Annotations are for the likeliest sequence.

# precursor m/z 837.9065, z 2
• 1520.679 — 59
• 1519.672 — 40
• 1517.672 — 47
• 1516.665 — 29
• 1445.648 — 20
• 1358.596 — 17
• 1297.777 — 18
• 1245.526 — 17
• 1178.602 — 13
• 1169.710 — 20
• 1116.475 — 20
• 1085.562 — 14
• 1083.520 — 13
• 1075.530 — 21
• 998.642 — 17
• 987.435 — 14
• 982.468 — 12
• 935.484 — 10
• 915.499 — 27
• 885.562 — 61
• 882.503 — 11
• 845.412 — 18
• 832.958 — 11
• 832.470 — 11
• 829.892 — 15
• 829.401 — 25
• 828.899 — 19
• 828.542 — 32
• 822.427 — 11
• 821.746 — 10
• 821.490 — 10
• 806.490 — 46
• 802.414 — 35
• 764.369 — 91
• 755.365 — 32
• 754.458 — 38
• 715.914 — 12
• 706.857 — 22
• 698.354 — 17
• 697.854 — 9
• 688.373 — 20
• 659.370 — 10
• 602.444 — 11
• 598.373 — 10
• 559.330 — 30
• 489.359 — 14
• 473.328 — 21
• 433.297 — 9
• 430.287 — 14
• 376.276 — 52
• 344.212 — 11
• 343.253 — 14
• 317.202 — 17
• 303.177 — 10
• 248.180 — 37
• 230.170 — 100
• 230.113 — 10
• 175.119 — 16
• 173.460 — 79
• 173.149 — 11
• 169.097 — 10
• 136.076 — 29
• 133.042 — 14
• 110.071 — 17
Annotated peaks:
  133.04 Imm-C(cam)
  136.08 Imm-Y
  230.17 intact tag
  317.20 b1
  430.29 b2
  559.33 b3
  688.37 b4
  697.85 b9 2+
  755.37 b10 2+
  802.41 b5
  828.90 precursor-H2O 2+
  829.40 precursor-NH3 2+
  915.50 b6
  987.44 y7
  1075.53 b7
  1116.48 y8
  1245.53 y9
  1358.60 y10
ID: [TMT6plex]-SLEENLC[Carbamidomethyl]YRDF (0.99)
Matched intensity: 30%
Bond coverage: 9 of 10
Organism: Homo sapiens
Order not fixed by the main ion series: Y8-R9

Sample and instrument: The sample is from Homo sapiens. The study asks why semen from a short ejaculatory abstinence gives better sperm quality and IVF outcomes. Normal men gave a semen sample after 3–7 days of abstinence and a second one after 1–3 hours, and sperm proteomes and protein lysine modifications were compared between the two abstinence periods. enzyme=trypsin. Peptides were fragmented with HCD and the spectra were recorded on Orbitrap Fusion.